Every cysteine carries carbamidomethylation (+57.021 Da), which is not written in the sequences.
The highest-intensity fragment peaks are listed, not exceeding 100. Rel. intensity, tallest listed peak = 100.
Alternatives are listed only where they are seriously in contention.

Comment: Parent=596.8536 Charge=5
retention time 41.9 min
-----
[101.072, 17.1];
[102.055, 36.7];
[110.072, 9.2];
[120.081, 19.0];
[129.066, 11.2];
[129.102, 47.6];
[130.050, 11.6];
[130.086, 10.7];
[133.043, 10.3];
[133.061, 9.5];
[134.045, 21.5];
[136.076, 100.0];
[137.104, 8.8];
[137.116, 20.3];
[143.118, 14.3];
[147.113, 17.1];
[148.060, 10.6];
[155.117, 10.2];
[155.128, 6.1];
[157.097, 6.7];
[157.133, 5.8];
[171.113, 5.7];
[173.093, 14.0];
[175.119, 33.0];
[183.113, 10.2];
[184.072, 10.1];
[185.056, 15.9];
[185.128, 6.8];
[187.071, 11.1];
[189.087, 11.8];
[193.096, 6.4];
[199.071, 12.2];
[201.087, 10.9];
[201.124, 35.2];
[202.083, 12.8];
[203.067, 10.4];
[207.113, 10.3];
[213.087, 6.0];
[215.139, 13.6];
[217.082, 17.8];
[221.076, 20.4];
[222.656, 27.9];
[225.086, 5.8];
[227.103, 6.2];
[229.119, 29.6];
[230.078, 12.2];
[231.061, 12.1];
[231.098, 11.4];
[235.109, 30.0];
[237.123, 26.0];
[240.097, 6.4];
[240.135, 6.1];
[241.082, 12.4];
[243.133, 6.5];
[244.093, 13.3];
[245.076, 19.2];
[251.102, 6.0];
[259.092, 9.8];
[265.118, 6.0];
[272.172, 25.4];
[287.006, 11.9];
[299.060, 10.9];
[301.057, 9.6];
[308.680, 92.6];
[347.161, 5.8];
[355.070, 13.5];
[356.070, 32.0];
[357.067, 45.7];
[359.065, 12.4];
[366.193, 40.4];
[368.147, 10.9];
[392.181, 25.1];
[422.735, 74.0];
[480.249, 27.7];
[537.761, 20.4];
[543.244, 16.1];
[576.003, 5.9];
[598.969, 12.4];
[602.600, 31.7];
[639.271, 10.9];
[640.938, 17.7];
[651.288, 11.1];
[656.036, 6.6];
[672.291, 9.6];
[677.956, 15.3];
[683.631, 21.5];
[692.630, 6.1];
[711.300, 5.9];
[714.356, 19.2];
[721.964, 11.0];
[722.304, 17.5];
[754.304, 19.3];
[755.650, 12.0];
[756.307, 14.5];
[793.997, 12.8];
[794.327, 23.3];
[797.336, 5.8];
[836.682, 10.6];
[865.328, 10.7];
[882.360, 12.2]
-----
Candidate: NDDQKDTDQDGRGDACDDDIDGDRIR
Probability: 99%
Lower-ranked matches: none in contention
Modified residues: only the fixed ones; Chemical formula: C112H178N40O54S; Monoisotopic mass: 2979.2133 Da; Precursor error: +6.1 ppm; Residues whose order the peaks leave open: N1-D2, D3-Q4, G11-D17, G22-D23, R24-I25
Peak identities: y5++ at 308.68; y7++ at 422.74; y6++ at 366.19; y1 at 175.12; y16+++ at 602.60; y3++ at 222.66; y8++ at 480.25; y21+++ isotope at 794.33; y18+++ at 683.63; y9++ at 537.76; y6-NH3 at 714.36; y17+++ at 640.94; y19+++ isotope at 722.30; Q immonium at 101.07; int(GDA) at 244.09; a2 at 202.08; y21+++ at 794.00; b2 at 230.08; y20+++ at 755.65; y19+++ at 721.96; y22+++ at 836.68; C(cam) immonium at 133.04

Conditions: This one is from Homo sapiens. Conditions of this sample: material: breast tumour tissue (FFPE) spiked with super-SILAC mix. Protease: trypsin. The fragments were produced by HCD.